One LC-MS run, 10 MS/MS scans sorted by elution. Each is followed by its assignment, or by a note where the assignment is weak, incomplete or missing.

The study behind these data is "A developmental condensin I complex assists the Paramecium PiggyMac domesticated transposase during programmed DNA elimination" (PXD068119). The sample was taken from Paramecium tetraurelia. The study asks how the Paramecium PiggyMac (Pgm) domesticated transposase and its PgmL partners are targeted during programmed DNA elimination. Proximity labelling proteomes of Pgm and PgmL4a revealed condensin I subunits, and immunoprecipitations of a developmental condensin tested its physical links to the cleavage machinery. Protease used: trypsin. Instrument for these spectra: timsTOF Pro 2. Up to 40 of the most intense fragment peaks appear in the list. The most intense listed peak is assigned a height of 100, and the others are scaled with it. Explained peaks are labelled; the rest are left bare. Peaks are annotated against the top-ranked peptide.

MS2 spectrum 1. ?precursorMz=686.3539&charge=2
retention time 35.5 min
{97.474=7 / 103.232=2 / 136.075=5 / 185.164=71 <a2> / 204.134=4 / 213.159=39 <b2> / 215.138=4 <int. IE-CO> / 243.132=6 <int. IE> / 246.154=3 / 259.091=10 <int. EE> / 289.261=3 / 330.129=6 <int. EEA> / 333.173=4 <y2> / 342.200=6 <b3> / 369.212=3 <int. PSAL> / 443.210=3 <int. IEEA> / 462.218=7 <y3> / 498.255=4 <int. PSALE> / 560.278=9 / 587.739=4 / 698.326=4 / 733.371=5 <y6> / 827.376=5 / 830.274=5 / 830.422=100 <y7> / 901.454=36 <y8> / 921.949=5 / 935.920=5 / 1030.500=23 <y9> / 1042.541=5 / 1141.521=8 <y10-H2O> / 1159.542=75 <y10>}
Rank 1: VIEEAPSALEE(cam)K
Confidence: 60%
Also possible: VIEEAPSALEEK(cam) (prob. 10%); VIEEAPSALE(cam)EK (prob. 5%)
These differ only in where the modification sits.

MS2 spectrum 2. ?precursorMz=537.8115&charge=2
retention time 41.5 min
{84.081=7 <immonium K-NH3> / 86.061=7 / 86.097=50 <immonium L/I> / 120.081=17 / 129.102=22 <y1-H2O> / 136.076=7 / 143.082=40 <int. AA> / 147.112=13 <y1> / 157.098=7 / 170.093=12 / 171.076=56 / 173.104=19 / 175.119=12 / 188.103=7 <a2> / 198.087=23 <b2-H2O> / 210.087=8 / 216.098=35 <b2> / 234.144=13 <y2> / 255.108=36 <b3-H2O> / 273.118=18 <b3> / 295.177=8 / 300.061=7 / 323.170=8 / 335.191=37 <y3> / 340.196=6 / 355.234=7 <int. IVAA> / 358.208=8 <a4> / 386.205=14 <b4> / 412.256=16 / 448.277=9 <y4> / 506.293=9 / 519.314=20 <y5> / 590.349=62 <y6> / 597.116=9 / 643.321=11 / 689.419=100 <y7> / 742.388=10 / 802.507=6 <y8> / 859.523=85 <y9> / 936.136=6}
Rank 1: (cam)-GTGIVAAITSK
Confidence: 65%

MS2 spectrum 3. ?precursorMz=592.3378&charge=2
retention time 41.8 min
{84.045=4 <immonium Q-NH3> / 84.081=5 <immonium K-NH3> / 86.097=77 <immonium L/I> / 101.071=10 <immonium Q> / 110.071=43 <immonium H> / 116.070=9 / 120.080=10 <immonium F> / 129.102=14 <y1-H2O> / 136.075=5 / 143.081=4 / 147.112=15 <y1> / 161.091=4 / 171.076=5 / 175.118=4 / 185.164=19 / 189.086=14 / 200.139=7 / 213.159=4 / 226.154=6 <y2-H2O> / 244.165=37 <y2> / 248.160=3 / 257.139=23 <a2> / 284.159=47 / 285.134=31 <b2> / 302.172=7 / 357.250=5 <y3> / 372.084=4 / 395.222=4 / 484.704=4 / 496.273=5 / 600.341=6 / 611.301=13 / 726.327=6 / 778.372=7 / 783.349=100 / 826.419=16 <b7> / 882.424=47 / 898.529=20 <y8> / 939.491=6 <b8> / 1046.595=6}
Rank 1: HFLNSVQLPK isolated at M+1
Confidence: 60%

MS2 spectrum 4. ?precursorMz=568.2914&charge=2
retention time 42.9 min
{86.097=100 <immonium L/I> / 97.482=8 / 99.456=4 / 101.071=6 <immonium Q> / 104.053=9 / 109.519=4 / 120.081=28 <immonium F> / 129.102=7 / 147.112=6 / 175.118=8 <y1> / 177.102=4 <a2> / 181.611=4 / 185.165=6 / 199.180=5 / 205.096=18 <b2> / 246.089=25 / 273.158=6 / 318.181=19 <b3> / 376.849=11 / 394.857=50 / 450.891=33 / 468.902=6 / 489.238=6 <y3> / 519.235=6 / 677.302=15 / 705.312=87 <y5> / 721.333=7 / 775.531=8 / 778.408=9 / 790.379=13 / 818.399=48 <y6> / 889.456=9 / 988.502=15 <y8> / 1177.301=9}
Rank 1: FGLLSEQE(cam)R
Confidence: 70%

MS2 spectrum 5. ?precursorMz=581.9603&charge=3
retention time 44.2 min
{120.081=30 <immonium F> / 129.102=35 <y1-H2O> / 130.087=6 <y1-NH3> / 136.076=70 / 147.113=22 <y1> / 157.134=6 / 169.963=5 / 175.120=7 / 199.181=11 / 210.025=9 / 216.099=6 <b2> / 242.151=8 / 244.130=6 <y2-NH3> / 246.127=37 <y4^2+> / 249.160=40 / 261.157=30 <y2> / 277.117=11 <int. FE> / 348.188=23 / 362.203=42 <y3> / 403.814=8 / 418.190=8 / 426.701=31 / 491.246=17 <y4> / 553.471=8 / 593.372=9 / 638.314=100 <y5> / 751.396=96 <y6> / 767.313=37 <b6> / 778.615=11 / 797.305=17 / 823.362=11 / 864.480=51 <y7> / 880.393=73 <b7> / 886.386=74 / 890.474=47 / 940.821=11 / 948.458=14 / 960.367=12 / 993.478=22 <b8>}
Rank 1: SQEH(cam)NNLLIFETNK
Confidence: 40%
Also possible: SQE(cam)HNNLLIFETNK (prob. 25%); (cam)-SQEHNNLLIFETNK (prob. 5%)
These differ only in where the modification sits.

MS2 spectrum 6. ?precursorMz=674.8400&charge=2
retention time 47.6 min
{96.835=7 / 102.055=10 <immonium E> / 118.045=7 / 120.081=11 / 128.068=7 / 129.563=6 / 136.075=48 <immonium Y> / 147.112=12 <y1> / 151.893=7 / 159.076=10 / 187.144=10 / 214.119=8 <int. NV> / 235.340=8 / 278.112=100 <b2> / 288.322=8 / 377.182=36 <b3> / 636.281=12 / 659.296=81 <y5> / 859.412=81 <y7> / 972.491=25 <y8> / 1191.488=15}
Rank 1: YNVISLPD(cam)NEK
Confidence: 40%
Also possible: YNVISLPDNE(cam)K (prob. 35%)
These differ only in where the modification sits.

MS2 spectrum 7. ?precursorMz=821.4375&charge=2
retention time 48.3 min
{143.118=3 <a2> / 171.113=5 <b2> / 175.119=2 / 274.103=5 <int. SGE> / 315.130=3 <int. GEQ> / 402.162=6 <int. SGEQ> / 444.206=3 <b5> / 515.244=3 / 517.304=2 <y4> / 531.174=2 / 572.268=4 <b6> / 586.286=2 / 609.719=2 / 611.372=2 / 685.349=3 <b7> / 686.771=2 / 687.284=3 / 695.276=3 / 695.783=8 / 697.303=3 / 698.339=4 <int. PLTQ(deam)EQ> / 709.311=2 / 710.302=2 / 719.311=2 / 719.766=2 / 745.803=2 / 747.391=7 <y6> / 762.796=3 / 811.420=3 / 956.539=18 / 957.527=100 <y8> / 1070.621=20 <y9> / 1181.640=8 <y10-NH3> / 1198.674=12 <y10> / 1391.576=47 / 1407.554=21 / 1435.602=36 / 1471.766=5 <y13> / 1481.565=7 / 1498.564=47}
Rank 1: VASGEQLPLTQ(deam)EQIK
Confidence: 80%
Also possible: VASGEQLPLTQEQ(deam)IK (prob. 5%)
These differ only in where the modification sits.

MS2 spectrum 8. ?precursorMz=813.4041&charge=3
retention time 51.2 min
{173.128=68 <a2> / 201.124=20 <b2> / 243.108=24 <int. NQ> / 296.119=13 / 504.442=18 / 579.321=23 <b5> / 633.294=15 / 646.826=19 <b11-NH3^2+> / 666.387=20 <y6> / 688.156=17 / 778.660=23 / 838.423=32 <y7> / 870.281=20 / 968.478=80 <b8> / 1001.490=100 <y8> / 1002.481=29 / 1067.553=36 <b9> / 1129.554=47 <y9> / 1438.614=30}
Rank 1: TVLQHPEYVNQQYD(cam)TSFIAK
Confidence: 40%

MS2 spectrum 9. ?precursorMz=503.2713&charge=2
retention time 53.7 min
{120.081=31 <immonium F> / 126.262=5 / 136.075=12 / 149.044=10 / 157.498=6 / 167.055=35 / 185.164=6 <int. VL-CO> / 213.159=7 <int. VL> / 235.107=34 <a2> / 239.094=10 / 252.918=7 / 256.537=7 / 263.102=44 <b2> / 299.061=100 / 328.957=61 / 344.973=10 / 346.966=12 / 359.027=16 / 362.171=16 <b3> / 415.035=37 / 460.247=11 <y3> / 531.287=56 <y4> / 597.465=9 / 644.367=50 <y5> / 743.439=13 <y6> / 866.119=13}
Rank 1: DFVLAVE(cam)R
Confidence: 70%

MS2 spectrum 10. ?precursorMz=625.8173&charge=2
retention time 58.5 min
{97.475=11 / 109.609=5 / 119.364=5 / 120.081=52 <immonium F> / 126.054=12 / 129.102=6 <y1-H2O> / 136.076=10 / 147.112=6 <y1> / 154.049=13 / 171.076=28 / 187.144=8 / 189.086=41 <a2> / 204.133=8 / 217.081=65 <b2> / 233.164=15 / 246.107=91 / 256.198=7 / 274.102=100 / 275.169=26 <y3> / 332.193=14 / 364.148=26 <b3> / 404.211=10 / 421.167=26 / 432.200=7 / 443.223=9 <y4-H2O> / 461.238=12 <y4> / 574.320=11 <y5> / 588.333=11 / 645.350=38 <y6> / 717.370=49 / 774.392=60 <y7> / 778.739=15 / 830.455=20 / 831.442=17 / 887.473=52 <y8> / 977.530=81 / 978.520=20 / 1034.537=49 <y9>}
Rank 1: SEFLEALE(cam)GAK
Confidence: 65%